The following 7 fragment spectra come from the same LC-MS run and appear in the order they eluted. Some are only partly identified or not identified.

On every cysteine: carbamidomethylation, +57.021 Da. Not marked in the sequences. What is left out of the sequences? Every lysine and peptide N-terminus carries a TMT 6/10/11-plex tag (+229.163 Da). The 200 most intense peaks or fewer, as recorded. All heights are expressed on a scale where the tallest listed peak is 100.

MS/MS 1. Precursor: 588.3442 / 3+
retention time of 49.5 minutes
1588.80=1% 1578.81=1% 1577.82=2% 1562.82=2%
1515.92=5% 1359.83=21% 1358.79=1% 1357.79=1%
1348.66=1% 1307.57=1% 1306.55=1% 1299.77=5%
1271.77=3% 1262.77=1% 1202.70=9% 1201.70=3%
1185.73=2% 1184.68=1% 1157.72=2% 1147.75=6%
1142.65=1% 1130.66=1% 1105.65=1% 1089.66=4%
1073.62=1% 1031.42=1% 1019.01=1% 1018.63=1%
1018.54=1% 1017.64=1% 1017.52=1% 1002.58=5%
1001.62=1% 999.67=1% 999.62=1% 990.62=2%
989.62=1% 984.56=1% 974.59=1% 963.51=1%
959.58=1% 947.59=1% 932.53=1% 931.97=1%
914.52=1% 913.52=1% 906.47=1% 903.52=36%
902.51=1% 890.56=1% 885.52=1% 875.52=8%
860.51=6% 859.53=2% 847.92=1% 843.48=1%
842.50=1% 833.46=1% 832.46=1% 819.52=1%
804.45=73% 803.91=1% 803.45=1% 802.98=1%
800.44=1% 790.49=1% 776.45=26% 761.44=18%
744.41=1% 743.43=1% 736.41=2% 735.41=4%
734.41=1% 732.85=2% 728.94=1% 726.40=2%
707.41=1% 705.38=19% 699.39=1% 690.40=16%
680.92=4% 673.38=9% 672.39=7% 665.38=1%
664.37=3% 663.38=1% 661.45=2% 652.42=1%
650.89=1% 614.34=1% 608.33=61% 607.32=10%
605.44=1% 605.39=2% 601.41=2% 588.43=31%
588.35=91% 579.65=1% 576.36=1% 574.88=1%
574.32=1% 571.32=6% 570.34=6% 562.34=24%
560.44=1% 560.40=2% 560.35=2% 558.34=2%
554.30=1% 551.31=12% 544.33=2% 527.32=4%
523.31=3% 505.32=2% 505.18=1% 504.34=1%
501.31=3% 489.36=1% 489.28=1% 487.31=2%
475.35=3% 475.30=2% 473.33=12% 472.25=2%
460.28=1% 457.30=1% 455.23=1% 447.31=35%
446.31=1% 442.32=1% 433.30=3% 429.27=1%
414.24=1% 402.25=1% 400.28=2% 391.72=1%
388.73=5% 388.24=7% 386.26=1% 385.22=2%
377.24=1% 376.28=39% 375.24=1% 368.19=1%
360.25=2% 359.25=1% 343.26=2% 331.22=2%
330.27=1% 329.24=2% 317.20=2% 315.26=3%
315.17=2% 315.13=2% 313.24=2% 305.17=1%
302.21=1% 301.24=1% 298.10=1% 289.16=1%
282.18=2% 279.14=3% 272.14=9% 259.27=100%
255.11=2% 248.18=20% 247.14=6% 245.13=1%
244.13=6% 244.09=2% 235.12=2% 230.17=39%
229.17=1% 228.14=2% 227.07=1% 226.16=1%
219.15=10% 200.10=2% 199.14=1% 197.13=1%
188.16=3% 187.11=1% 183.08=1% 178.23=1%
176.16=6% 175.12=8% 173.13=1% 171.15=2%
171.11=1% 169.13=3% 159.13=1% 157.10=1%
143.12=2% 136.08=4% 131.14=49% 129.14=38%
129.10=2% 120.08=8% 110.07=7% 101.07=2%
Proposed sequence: SAYGPVVVAQN(+0.98)AK (prob. 99%)
Theoretical neutral mass: 1762.0031 Da | Intensity explained: 50% | Bonds covered: 12 of 12 | Protein's organism: Bacillus subtilis
Fragment matches:
y1	376.28
y2	447.31
y3	562.34
y4	690.40
y5	761.44
y6	860.51
y7	959.58
b1	317.20
b2	388.24
b3	551.31
b4	608.33
b5	705.38
b6	804.45
b7	903.52
b8	1002.58
b9	1073.62
y1-17	359.25
y3-18	544.33
y4-18	672.39
y4-17	673.38
y5-17	744.41
y6-17	843.48
a2	360.25
a3	523.31
a6	776.45
a7	875.52
a8	974.59
VA-28 internal	143.12
PV-28 internal	169.13
VA internal	171.11
VV-28 internal	171.15
PV internal	197.13
VV internal	199.14
AQ internal	200.10
QN(+0.98) internal	244.09
AQN(+0.98) internal	315.13
immonium Q	101.07
immonium Y	136.08
tag ion	230.17
reporter ion	129.14
reporter ion	131.14

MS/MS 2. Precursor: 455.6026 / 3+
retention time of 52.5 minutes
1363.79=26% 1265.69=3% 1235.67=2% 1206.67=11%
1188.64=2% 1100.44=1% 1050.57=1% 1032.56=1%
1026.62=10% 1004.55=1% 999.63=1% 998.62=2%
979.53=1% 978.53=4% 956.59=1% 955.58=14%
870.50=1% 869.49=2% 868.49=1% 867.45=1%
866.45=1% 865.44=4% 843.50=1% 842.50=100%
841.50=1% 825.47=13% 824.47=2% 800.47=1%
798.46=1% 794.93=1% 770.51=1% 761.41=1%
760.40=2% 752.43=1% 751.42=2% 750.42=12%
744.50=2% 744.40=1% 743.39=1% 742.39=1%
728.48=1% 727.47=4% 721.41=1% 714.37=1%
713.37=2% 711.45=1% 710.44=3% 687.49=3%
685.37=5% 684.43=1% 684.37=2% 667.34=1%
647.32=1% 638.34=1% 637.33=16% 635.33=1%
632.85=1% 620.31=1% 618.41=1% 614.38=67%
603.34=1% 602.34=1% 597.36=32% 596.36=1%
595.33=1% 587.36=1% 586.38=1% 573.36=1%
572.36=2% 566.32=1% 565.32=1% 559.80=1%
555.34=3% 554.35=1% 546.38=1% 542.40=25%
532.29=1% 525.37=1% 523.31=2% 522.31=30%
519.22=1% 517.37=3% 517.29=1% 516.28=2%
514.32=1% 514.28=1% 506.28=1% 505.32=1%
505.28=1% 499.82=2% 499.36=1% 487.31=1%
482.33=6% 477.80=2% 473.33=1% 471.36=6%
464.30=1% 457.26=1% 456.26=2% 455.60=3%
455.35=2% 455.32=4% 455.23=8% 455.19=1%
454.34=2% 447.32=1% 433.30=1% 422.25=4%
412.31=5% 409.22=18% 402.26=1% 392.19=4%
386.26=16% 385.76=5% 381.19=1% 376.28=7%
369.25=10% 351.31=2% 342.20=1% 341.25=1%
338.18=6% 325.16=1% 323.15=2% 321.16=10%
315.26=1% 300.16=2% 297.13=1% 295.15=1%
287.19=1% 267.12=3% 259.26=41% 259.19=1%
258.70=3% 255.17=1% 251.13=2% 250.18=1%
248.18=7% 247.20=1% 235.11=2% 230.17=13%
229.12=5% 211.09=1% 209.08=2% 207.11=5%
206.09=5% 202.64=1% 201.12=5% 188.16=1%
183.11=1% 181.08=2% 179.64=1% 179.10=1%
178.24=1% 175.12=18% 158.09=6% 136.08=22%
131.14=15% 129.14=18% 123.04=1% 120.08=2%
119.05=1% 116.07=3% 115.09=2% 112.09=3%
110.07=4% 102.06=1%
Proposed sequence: RLDIDIAYR with an M+1 precursor (prob. 99%)
Theoretical neutral mass: 1362.7822 Da | Intensity explained: 65% | Bonds covered: 8 of 8 | Protein's organism: Bacillus subtilis
Fragment matches:
y1	175.12
y2	338.18
y3	409.22
y4	522.31
y5	637.33
y6	750.42
y7	865.44
y8	978.53
b2	499.36
b2^2	250.18
b3	614.38
b4	727.47
b5	842.50
b6	955.58
b7	1026.62
y1-17	158.09
y2-17	321.16
y3-17	392.19
y4-17	505.28
y5-17	620.31
b2-17	482.33
b3-17	597.36
b4-17	710.44
b5-17	825.47
a2	471.36
a7	998.62
p	1363.79
LD-28 internal	201.12
AY-28 internal	207.11
LD internal	229.12
AY internal	235.11
DIA internal	300.16
LDI internal	342.20
immonium R-17	112.09
immonium Y	136.08
tag ion	230.17
reporter ion	129.14
reporter ion	131.14
y4-17 13C	506.28
y4 13C	523.31
y5 13C	638.34
b4-17 13C	711.45
b4 13C	728.48
y6 13C	751.42
y6 13C2	752.43
b5 13C	843.50
y7 13C	866.45
y7 13C2	867.45
b6 13C	956.59
y8 13C	979.53
a7 13C	999.63

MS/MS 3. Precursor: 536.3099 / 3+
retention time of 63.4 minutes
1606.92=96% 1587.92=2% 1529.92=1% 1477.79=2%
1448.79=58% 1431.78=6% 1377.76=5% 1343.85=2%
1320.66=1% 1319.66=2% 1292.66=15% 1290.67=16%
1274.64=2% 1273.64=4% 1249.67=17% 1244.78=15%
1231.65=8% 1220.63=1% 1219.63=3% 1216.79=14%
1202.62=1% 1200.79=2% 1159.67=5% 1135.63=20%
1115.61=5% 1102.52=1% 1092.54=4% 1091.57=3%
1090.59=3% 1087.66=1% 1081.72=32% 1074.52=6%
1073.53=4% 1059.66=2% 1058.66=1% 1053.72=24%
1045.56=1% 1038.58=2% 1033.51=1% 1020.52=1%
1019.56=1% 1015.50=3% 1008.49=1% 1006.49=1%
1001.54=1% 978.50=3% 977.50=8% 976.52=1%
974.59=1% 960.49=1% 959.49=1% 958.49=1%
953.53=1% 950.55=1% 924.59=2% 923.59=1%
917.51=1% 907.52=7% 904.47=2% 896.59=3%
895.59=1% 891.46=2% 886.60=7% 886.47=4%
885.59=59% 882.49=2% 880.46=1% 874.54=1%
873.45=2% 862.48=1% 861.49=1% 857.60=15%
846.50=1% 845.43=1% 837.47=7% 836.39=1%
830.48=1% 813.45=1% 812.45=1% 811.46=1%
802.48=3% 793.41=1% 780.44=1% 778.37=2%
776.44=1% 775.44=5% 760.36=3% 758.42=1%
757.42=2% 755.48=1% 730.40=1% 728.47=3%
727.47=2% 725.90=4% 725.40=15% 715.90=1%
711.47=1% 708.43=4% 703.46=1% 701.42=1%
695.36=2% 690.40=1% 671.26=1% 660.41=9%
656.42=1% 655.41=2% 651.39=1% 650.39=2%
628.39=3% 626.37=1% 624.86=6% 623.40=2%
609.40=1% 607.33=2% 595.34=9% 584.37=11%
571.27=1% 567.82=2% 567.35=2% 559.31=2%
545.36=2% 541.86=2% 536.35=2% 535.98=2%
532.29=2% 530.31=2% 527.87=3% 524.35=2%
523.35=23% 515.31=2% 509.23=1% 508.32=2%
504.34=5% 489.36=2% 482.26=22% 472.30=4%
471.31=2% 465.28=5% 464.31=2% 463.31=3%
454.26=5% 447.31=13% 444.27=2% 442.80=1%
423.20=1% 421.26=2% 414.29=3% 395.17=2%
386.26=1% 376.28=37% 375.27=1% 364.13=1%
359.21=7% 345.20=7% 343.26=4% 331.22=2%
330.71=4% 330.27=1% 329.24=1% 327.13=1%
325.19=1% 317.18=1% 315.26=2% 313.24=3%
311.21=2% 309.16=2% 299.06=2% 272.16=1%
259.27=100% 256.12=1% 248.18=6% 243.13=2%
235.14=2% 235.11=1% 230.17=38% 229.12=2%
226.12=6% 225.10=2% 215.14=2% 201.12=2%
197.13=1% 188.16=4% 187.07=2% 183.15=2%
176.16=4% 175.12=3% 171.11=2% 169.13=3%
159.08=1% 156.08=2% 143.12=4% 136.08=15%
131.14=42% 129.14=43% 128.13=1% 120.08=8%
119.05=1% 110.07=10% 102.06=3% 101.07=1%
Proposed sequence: unassigned

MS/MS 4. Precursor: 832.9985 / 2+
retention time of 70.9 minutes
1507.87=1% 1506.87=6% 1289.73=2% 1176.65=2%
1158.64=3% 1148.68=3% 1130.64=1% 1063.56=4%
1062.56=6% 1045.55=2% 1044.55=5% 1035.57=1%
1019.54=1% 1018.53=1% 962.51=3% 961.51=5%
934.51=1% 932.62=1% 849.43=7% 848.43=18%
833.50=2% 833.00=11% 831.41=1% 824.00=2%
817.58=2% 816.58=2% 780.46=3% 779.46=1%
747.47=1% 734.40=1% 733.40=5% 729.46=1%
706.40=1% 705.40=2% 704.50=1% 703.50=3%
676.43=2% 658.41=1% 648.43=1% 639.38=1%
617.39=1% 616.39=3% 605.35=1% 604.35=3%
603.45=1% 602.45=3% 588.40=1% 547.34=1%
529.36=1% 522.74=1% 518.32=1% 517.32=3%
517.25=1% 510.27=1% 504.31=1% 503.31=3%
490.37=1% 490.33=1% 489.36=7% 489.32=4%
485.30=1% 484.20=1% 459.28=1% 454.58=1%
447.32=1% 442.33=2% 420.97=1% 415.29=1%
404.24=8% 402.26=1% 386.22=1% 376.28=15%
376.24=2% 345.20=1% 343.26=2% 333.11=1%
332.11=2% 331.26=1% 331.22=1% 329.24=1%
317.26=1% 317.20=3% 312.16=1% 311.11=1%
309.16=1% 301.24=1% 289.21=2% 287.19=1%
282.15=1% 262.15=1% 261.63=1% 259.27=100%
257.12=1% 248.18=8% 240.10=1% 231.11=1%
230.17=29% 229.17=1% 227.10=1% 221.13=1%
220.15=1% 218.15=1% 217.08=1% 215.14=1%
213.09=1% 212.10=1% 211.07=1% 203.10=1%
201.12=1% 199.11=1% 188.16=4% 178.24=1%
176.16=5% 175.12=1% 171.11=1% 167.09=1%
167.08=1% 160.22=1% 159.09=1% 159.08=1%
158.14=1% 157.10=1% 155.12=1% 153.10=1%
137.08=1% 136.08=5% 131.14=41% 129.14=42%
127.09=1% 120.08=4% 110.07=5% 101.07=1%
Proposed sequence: SSISEDLTIIK with an M+1 precursor (prob. 99%)
Theoretical neutral mass: 1662.9809 Da | Intensity explained: 50% | Bonds covered: 10 of 10 | Protein's organism: Bacillus subtilis
Fragment matches:
y1	376.28
y2	489.36
y3	602.45
y4	703.50
y5	816.58
b1	317.20
b2	404.24
b3	517.32
b4	604.35
b5	733.40
b6	848.43
b7	961.51
b8	1062.56
b2-18	386.22
b8-18	1044.55
a1	289.21
a2	376.24
a3	489.32
a5	705.40
SED internal	332.11
tag ion	230.17
reporter ion	129.14
reporter ion	131.14
SED internal 13C	333.11
a3 13C	490.33
y2 13C	490.37
b3 13C	518.32
y3 13C	603.45
b4 13C	605.35
y4 13C	704.50
b5 13C	734.40
y5 13C	817.58
b6 13C	849.43
b7 13C	962.51
b8-18 13C	1045.55
b8 13C	1063.56

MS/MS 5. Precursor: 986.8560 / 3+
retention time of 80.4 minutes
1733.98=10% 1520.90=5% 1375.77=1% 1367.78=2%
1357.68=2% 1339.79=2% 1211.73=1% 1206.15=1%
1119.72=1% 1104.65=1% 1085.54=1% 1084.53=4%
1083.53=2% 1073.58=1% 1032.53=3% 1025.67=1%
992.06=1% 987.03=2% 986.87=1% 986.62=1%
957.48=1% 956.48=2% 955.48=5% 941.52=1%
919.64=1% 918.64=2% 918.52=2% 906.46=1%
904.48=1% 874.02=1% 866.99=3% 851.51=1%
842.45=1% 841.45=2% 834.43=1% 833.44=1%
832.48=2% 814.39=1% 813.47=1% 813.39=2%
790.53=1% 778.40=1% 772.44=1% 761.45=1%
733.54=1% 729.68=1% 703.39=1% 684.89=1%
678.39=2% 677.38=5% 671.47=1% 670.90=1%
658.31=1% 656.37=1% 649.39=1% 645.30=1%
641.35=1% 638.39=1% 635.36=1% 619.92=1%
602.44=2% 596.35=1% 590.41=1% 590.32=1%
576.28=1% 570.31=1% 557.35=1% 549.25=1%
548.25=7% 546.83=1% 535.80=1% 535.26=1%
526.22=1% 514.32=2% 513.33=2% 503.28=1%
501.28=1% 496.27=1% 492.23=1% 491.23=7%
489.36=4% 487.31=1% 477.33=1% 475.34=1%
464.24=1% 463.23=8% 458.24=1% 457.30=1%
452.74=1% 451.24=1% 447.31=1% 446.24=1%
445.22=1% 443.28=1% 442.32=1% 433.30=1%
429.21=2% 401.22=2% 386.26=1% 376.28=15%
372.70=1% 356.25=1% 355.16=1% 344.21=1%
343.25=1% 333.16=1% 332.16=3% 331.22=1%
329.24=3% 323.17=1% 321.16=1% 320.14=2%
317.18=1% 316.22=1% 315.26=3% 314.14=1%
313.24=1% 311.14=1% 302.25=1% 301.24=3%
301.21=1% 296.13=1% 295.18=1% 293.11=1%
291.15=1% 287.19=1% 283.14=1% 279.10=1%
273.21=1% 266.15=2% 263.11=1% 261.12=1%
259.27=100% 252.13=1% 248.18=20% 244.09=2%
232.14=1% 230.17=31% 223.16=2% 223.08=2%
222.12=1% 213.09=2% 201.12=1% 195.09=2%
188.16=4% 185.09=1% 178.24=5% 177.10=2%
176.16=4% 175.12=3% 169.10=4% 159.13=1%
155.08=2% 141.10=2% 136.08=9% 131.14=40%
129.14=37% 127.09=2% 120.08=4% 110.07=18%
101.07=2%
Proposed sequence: VAGGYYDQVVSDVYADYQ(+0.98)KK with an M+2 precursor (prob. 55%); else VAGGYYDQVVSDVYADYQKK with an M+3 precursor (prob. 15%); else VAGGYYDQ(+0.98)VVSDVYADYQKK with an M+2 precursor (prob. 5%); else none of these (prob. 25%)
Fragment matches, taking the likeliest candidate:
y1	376.28
y2	733.54
b1	329.24
b3	457.30
b4	514.32
b5	677.38
b7	955.48
b8	1083.53
a1	301.24
a5	649.39
immonium Q	101.07
immonium Y	136.08
tag ion	230.17
reporter ion	129.14
reporter ion	131.14
a1 13C	302.25
b5 13C	678.39
b7 13C	956.48
b7 13C2	957.48
b8 13C	1084.53
b8 13C2	1085.54

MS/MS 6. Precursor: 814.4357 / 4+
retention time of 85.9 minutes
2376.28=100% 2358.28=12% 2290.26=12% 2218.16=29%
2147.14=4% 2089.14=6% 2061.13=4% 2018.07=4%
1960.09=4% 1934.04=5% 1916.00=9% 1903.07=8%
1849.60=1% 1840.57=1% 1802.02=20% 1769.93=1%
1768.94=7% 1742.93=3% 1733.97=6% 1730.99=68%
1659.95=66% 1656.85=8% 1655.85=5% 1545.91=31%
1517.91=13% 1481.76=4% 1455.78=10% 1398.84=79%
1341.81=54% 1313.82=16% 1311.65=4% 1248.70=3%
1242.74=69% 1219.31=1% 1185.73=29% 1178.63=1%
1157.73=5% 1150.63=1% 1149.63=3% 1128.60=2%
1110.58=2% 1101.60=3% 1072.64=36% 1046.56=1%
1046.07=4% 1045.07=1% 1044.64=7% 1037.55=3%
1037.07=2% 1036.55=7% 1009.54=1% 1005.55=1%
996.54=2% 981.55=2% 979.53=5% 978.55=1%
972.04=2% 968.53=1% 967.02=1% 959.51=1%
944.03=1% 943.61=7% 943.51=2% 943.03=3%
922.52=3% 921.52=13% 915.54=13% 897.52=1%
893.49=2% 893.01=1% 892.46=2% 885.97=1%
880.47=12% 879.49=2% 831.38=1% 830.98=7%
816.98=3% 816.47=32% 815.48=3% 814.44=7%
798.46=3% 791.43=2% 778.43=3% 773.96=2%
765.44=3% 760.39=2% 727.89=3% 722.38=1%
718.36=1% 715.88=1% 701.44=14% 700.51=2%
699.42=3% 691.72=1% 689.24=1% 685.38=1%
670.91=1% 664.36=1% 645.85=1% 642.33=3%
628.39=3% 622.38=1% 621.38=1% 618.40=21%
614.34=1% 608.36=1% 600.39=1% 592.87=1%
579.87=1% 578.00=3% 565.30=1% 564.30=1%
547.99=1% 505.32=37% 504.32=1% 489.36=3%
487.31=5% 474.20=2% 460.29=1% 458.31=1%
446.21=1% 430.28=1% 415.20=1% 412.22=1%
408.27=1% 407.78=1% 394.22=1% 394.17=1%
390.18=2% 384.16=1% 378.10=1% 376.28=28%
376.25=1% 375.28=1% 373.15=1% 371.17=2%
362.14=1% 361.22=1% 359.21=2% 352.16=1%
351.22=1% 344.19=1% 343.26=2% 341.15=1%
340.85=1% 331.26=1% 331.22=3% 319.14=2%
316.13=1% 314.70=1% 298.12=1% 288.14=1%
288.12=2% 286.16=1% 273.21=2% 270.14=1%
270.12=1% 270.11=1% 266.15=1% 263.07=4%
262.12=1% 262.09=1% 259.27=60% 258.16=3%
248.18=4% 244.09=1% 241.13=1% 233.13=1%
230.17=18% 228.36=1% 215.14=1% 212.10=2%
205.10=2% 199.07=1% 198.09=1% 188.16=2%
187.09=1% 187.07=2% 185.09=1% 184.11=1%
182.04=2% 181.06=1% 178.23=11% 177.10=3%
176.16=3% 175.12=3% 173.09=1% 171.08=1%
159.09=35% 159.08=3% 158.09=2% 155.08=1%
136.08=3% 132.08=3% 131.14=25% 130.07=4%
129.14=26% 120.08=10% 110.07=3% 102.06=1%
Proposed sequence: LKNEEIGVGFNAATGEWVN(+0.98)M(+15.99)IEK with an M+1 precursor (prob. 80%); else none of these (prob. 20%)
Fragment matches:
y1	376.28
y2	505.32
y3	618.40
y4	765.44
y5	880.47
y6	979.53
b1	343.26
b2	700.51
b3^2	407.78
b5	1072.64
b6	1185.73
b7	1242.74
b8	1341.81
b9	1398.84
b10	1545.91
b11	1659.95
b12	1730.99
b13	1802.02
b14	1903.07
b15	1960.09
b16	2089.14
b16^2	1045.07
y2-18	487.31
y3-18	600.39
y4-64	701.44
y5-64	816.47
y6-64	915.54
b13-17^2	893.01
b14-18^2	943.03
b15-17^2	972.04
a5	1044.64
a6	1157.73
a8	1313.82
a10	1517.91
a16	2061.13
AT-18 internal	155.08
TG internal	159.08
AT internal	173.09
GF-28 internal	177.10
GE internal	187.07
GF internal	205.10
NE internal	244.09
WV-28 internal	258.16
FN internal	262.12
N(+0.98)M(+15.99) internal	263.07
TGE-18 internal	270.11
WV internal	286.16
TGE internal	288.12
EW-28 internal	288.14
EW-18 internal	298.12
EW internal	316.13
GFN internal	319.14
VN(+0.98)M(+15.99) internal	362.14
GEW internal	373.15
GFNA internal	390.18
EWV internal	415.20
TGEW internal	474.20
immonium E	102.06
immonium F	120.08
immonium W	159.09
tag ion	230.17
reporter ion	129.14
reporter ion	131.14

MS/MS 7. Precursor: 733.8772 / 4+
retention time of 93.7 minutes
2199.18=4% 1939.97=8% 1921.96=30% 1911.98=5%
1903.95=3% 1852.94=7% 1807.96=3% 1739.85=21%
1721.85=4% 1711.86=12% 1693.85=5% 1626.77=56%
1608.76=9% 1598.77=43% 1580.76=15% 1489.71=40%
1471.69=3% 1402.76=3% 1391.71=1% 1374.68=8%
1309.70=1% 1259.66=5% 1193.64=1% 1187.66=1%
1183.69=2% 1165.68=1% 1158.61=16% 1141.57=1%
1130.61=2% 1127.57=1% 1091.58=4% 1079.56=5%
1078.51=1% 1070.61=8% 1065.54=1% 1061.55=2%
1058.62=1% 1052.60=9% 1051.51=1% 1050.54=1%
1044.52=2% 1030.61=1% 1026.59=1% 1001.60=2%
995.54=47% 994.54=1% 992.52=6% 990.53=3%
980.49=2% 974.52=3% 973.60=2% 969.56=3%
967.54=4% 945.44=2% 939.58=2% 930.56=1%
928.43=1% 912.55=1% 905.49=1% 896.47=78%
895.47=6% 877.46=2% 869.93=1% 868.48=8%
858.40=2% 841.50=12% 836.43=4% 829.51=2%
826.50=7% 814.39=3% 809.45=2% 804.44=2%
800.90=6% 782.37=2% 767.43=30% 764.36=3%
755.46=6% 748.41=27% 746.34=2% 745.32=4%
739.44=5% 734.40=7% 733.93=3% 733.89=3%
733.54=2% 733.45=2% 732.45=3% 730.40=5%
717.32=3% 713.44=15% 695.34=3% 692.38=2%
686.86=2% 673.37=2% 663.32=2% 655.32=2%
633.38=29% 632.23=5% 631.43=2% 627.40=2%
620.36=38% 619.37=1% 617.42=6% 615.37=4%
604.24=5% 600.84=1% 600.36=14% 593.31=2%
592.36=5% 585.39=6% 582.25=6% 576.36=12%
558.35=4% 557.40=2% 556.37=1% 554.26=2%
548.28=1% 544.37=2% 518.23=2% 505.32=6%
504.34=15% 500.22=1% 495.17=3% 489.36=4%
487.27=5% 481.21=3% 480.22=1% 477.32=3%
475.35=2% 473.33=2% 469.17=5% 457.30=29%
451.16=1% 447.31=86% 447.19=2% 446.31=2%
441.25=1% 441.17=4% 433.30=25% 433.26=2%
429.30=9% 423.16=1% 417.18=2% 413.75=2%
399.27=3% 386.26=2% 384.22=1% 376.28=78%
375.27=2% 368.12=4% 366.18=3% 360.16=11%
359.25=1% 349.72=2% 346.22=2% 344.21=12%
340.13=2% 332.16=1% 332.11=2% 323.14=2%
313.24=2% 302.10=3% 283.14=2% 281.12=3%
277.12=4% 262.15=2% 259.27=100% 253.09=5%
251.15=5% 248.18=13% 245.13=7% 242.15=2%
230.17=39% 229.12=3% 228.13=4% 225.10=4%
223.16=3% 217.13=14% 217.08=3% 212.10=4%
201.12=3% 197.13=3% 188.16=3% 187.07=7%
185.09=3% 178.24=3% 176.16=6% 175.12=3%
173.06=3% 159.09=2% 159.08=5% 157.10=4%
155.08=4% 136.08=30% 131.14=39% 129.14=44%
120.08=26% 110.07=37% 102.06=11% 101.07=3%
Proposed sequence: NIYFEVYTDDHLLSPFDGEAK with an M+1 precursor (prob. 99%)
Theoretical neutral mass: 2930.4744 Da | Intensity explained: 69% | Bonds covered: 20 of 20 | Protein's organism: Bacillus subtilis
Fragment matches:
y1	376.28
y2	447.31
y3	576.36
y4	633.38
y5	748.41
y6	895.47
y7	992.52
y8	1079.56
b1	344.21
b2	457.30
b3	620.36
b4	767.43
b5	896.47
b6	995.54
b7	1158.61
b8	1259.66
b9	1374.68
b10	1489.71
b11	1626.77
b12	1739.85
b13	1852.94
b14	1939.97
y1-17	359.25
y3-18	558.35
y4-18	615.37
y5-18	730.40
y6-18	877.46
y7-18	974.52
y8-18	1061.55
b10-18	1471.69
b11-18	1608.76
b12-18	1721.85
b14-18	1921.96
a2	429.30
a3	592.36
a4	739.44
a5	868.48
a6	967.54
a7	1130.61
a11	1598.77
a12	1711.86
a14	1911.98
SP-28 internal	157.10
GE-28 internal	159.08
DG internal	173.06
SP internal	185.09
GE internal	187.07
LS internal	201.12
TD internal	217.08
PF-28 internal	217.13
HL-28 internal	223.16
DH-28 internal	225.10
EV internal	229.12
PF internal	245.13
HL internal	251.15
DH internal	253.09
FE internal	277.12
DGE internal	302.10
TDD internal	332.11
SPF internal	332.16
PFD internal	360.16
DHL internal	366.18
DDH internal	368.12
PFDG internal	417.18
SPFD internal	447.19
TDDH internal	469.17
DDHL internal	481.21
YTDD internal	495.17
immonium E	102.06
immonium H	110.07
immonium F	120.08
immonium Y	136.08
tag ion	230.17
reporter ion	129.14
reporter ion	131.14

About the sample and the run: Organism of origin: Bacillus subtilis PY79. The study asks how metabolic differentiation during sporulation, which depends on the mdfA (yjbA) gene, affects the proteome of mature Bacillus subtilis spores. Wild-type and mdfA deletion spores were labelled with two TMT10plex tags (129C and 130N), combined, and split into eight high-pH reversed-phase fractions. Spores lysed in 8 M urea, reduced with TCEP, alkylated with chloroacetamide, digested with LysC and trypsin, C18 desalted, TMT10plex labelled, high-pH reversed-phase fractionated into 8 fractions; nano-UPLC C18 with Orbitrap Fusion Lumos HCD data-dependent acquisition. Experimental condition: strain: PY79; material: mature spores; extract: high pH reversed-phase peptide fraction; fraction: 4. Protease: trypsin.